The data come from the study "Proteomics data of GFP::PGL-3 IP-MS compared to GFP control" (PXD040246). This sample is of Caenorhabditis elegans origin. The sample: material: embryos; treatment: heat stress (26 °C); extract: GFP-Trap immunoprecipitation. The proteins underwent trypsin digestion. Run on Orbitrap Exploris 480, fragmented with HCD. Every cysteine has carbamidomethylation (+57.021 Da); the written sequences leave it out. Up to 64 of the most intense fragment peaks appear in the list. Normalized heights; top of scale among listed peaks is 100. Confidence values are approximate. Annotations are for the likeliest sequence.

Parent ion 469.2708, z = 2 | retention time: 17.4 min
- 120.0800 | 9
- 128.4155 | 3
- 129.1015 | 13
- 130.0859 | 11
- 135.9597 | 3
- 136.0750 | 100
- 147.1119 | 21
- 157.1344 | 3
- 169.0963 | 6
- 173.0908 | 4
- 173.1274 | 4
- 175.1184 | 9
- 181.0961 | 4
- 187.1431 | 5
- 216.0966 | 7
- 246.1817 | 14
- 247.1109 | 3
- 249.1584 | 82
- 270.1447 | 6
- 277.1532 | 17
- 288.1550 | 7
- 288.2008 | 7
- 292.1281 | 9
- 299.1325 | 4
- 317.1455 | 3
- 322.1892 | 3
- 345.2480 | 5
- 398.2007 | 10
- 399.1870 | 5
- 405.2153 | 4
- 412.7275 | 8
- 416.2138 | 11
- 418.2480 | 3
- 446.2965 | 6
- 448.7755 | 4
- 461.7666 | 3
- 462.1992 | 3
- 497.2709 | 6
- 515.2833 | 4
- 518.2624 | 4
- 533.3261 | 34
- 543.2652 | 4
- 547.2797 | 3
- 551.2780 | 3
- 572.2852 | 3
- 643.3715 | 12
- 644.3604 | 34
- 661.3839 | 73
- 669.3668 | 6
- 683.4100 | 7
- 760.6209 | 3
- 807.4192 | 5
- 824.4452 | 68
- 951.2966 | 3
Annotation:
y1-H2O: 129.1015
y1-NH3: 130.0859
Y immonium: 136.0750
y1: 147.1119
int. QS: 216.0966
y2: 246.1817
a2: 249.1584
int. STV-H2O: 270.1447
b2: 277.1532
int. STV: 288.1550
int. YQ: 292.1281
int. QST-H2O: 299.1325
int. QST: 317.1455
y6-H2O(2+): 322.1892
y3: 345.2480
b3: 405.2153
y7(2+): 412.7275
int. QSTV: 416.2138
y4: 446.2965
y5: 533.3261
y6-H2O: 643.3715
y6-NH3: 644.3604
y6: 661.3839
y7-NH3: 807.4192
y7: 824.4452
Best hit: IYQSTVVK, confident
Modified residues: none
Chemical formula: C43H72N10O13
Monoisotopic mass: 936.5280 Da
Precursor mass error: -1.0 ppm
Matched intensity: 80%
Bonds covered: 7 of 7
Protein: MAGE domain-containing protein (mage-1, O01549)
Residues: 44-51
Order not shown by the fragments: none